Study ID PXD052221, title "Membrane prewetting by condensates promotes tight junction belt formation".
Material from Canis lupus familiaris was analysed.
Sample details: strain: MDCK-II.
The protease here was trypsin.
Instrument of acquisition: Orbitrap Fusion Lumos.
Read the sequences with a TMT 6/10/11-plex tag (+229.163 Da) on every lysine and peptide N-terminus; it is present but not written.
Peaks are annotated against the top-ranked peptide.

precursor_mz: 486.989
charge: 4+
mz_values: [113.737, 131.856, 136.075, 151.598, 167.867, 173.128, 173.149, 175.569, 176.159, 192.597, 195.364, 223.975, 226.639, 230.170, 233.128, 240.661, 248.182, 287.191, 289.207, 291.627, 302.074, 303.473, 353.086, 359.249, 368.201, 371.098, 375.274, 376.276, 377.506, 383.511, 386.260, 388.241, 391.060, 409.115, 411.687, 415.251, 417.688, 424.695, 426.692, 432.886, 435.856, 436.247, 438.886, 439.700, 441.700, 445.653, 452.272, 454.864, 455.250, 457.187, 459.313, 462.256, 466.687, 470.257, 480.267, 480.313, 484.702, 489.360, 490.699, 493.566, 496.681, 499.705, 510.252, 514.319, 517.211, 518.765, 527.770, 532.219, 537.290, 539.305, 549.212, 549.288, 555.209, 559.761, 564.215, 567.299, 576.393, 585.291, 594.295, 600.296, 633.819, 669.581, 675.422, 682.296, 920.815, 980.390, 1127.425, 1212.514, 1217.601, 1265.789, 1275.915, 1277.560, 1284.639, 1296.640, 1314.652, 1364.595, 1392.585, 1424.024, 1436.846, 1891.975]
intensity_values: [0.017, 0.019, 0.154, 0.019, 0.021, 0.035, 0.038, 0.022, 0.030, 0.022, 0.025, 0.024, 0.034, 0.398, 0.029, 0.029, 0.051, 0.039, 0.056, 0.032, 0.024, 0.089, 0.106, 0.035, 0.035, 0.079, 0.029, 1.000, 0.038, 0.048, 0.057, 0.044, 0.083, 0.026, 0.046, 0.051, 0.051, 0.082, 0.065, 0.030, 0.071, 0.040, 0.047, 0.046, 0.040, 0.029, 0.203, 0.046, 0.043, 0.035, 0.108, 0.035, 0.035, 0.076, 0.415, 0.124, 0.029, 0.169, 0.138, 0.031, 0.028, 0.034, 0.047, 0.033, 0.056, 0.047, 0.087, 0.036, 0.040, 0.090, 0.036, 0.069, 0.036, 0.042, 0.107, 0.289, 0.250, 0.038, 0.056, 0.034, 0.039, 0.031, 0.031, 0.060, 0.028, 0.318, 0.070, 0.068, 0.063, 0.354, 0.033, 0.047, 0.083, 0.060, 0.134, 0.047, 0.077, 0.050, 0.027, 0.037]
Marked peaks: 376.276 = y1+ +K; 489.360 = y2+ +I; 576.393 = y3+ +S; 480.267 = b2+ +SY; 567.299 = b3+ +S; 980.390 = b6+ +PYD(ca); 1127.425 = b7+ +M(ox); 359.249 = y1-NH3+; 1217.601 = y8-CH4SO+; 1314.652 = y9-CH4SO+; 462.256 = b2-H2O+; 549.288 = b3-H2O+; 1392.585 = b10-CH4SO+; 289.207 = a1+; 452.272 = a2+; 539.305 = a3+; 136.075 = imm Y; 230.170 = intact tag
ID: SYSPYDM(ox)LESIK plus a calcium ion in place of two protons (+37.947 Da), site not determined, 90%
Neutral mass: 1943.927 Da